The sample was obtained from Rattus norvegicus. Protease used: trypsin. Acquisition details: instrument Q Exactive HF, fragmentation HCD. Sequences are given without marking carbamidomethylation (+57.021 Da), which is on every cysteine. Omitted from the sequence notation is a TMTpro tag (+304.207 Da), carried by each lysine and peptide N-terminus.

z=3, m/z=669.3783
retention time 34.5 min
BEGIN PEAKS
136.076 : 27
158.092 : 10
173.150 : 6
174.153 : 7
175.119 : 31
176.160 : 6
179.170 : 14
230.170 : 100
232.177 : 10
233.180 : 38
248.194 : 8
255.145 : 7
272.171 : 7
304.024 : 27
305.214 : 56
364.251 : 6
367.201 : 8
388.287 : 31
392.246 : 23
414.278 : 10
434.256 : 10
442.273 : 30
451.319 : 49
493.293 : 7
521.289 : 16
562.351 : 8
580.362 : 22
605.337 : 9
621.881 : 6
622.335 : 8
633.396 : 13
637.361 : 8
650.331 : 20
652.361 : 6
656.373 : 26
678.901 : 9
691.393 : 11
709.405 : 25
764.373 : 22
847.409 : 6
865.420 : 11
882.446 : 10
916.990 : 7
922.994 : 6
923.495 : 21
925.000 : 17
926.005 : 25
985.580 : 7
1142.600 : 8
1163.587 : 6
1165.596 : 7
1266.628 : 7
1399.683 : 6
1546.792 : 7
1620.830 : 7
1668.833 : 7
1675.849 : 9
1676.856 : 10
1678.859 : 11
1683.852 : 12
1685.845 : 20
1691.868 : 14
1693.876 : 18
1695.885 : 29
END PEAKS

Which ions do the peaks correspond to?
305.214 = whole tag | 364.251 = a1 | 392.246 = b1 | 451.319 = y1 | 493.293 = a2 | 521.289 = b2 | 562.351 = y2-H2O | 580.362 = y2 | 621.881 = y5++ | 622.335 = a3 | 650.331 = b3 | 678.901 = y6++ | 691.393 = y3-H2O | 709.405 = y3 | 764.373 = b4 | 847.409 = b5-H2O | 865.420 = b5

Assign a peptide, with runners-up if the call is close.
SEENTKEEK
ID confidence: confident, 99%

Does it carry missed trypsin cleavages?
1 in total, after K6.

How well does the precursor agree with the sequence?
That is an error of -0.9 ppm, since the calculated m/z is 669.3789.

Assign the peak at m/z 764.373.
The annotation at m/z 764.373 is b4, which stands for the first 4 residues (SEEN), charge 1+.